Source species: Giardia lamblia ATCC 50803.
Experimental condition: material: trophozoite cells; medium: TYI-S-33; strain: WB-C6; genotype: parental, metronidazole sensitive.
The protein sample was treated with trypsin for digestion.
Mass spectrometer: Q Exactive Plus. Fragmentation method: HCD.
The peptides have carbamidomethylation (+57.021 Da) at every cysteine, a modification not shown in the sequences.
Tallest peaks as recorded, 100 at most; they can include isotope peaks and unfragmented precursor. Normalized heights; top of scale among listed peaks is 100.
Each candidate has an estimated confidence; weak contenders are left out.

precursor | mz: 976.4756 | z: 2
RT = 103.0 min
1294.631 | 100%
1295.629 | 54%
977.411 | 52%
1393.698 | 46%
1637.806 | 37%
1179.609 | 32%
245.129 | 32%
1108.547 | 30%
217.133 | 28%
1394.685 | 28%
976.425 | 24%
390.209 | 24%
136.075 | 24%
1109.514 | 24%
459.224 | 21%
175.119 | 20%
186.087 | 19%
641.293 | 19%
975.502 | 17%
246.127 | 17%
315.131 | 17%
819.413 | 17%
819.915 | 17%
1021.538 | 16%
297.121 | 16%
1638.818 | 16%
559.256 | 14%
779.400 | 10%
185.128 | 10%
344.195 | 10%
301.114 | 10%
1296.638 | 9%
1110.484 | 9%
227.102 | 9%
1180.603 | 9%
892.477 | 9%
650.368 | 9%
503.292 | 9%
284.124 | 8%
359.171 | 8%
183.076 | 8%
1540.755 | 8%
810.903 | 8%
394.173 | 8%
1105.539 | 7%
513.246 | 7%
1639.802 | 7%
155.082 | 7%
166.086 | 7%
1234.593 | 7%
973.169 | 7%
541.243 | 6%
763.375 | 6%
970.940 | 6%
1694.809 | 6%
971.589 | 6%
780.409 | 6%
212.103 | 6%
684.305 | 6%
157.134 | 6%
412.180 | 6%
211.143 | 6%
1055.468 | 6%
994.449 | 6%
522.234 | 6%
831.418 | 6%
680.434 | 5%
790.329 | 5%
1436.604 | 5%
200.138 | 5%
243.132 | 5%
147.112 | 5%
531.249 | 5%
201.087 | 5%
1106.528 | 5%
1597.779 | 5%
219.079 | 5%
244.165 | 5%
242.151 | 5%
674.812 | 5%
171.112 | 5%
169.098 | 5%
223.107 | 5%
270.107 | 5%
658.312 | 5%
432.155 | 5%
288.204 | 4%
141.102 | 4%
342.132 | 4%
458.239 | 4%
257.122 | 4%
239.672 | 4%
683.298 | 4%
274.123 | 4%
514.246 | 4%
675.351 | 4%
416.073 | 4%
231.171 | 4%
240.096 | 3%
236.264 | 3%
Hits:
1. EANPFVDASELEFLSQR (0.99)
PTMs: none | Formula: C86H130N22O30 | Precursor error: +2.2 ppm | Backbone bonds with an ion: 14 of 16 | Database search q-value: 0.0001 | Species: Giardia intestinalis
Ions assigned: 1294.63 y_11; 1295.63 y_11 isotope; 1393.70 y_12; 1637.81 y_14; 1179.61 y_10; 245.13 internal PF; 1108.55 y_9; 217.13 internal PF-CO; 390.21 y_3; 459.22 internal PFVD; 175.12 y_1; 186.09 internal AN; 641.29 b_6-NH3; 315.13 b_3; 819.41 y_14^2; 819.92 y_14^2 isotope; 1021.54 y_8; 297.12 b_3-H2O; 1638.82 y_14 isotope; 559.26 b_5; 779.40 y_6; 344.20 internal PFV; 1296.64 y_11 2nd isotope; 1180.60 y_10 isotope; 892.48 y_7; 650.37 y_5; 503.29 y_4; 359.17 internal NPF; 183.08 b_2-H2O; 1540.76 y_13; 810.90 y_14-NH3^2; 394.17 b_4-H2O; 541.24 b_5-H2O; 780.41 y_6 isotope; 212.10 internal NP; 412.18 b_4; 243.13 internal EL; 201.09 b_2; 658.31 b_6; 458.24 internal NPFV